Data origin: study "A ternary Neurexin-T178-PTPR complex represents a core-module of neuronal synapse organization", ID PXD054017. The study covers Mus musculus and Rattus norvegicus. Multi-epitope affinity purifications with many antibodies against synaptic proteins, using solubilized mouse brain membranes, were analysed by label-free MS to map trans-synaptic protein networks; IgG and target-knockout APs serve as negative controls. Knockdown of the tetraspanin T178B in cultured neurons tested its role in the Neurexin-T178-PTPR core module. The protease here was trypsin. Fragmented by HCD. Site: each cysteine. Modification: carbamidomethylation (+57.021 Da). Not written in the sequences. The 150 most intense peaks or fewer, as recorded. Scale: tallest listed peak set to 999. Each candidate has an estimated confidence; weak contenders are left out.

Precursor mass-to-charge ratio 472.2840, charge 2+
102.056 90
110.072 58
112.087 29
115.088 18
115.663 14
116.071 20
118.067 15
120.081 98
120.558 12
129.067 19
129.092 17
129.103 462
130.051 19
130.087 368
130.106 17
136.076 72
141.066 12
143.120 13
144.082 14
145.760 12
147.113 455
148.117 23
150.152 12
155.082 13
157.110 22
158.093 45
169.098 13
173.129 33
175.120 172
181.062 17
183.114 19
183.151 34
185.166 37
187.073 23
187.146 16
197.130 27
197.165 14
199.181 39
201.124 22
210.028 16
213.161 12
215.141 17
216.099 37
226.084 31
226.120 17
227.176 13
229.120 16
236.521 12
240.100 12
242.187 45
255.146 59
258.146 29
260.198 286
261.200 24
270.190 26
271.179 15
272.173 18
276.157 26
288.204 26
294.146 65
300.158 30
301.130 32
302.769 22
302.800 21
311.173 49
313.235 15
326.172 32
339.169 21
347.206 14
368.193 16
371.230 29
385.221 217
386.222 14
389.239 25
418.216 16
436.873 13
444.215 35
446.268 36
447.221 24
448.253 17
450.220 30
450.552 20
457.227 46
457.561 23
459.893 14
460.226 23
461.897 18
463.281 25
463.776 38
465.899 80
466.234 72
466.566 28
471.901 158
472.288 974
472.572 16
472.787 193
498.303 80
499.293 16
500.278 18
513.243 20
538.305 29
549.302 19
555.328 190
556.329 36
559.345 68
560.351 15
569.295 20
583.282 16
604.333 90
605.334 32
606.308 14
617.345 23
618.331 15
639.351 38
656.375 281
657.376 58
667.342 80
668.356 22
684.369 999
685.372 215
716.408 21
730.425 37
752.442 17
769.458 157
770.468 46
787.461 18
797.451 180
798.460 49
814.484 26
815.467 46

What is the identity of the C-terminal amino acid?
Lysine, symbol K.

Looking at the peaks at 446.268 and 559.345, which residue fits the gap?
The gap equals 113.077 and corresponds to leucine or isoleucine (L/I), which has a residue mass of 113.084.

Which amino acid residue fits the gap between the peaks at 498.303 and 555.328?
Subtraction gives 57.025, which matches the residue mass of glycine (G) (57.021).

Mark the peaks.
147.113 (y1 +K), 260.198 (y2 +L), 389.239 (y3 +E), 446.268 (y4 +G), 559.345 (y5 +L), 787.461 (y7 +LD), 270.190 (b2 +RL), 385.221 (b3 +D), 498.303 (b4 +L), 555.328 (b5 +G), 684.369 (b6 +E), 797.451 (b7 +L), 129.103 (y1-H2O), 130.087 (y1-NH3), 242.187 (y2-H2O), 371.230 (y3-H2O), 656.375 (y6-H2O), 769.458 (y7-H2O), 368.193 (b3-NH3), 538.305 (b5-NH3), 667.342 (b6-NH3), 463.281 (p-H2O^2+), 463.776 (p-NH3^2+), 187.073 (internal GE), 201.124 (internal LD-CO), 229.120 (internal LD), 300.158 (internal LGE), 102.056 (Imm-E), 112.087 (Imm-R-NH3), 130.106 (y1-H2O 13C), 148.117 (y1 13C), 261.200 (y2 13C), 386.222 (b3 13C), 556.329 (b5 13C), 560.351 (y5 13C), 657.376 (y6-H2O 13C), 685.372 (b6 13C), 770.468 (y7-H2O 13C), 798.460 (b7 13C)

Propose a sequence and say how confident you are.
RLDLGELK 0.99

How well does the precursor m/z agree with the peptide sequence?
That is an error of +3.8 ppm, since the calculated m/z is 472.2822.